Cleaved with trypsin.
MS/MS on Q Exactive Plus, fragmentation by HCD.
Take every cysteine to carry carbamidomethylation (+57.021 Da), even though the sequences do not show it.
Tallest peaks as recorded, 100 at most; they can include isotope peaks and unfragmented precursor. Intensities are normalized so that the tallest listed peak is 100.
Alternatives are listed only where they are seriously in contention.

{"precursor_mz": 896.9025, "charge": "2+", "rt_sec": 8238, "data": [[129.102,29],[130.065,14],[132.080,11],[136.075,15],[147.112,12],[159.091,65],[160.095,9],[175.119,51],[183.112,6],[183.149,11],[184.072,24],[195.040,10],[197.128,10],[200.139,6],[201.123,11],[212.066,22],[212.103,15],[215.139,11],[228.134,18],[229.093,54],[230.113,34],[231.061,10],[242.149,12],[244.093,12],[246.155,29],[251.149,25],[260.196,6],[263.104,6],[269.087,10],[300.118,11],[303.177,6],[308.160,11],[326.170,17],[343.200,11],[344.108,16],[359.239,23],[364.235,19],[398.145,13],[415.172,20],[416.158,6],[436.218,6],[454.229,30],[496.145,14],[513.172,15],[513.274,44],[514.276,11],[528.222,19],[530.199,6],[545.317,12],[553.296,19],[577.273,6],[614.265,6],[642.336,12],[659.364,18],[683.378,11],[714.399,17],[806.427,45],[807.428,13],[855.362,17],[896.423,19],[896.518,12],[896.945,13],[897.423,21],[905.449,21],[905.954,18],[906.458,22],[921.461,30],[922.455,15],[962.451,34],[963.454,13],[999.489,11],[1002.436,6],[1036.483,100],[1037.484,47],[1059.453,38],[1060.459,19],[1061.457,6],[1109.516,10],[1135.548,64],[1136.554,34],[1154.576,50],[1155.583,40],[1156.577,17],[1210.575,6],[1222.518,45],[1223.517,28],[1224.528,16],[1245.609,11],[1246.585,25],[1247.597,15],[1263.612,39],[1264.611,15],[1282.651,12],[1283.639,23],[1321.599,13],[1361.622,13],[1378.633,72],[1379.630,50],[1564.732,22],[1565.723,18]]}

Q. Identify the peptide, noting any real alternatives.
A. NNWDQVDDFNWLAR, probability 99%

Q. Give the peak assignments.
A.
175.12 y1
246.16 y2
359.24 y3
545.32 y4
659.36 y5
806.43 y6
921.46 y7
1036.48 y8
1135.55 y9
1263.61 y10
1378.63 y11
1564.73 y12
229.09 b2
415.17 b3
530.20 b4
642.34 y5-NH3
1245.61 y10-H2O
1246.59 y10-NH3
1361.62 y11-NH3
212.07 b2-NH3
398.15 b3-NH3
513.17 b4-NH3
200.14 QV-CO internal
228.13 QV internal
231.06 DD internal
244.09 DQ internal
263.10 DF internal
416.16 NWD internal
159.09 imm W
160.10 imm W iso1
807.43 y6 iso1
1037.48 y8 iso1
1136.55 y9 iso1
1247.60 y10-NH3 iso1
1264.61 y10 iso1
1379.63 y11 iso1
1565.72 y12 iso1

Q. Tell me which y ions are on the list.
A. y1, y2, y3, y4, y5, y6, y7, y8, y9, y10, y11 and y12.

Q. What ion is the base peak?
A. m/z: 1036.483 | Ion: y8 | Description: the last 8 residues (DDFNWLAR), charge 1+

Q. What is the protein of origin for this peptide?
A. Tubulin-specific chaperone C (Tbcc, Q8VCN9), residues 308 to 321.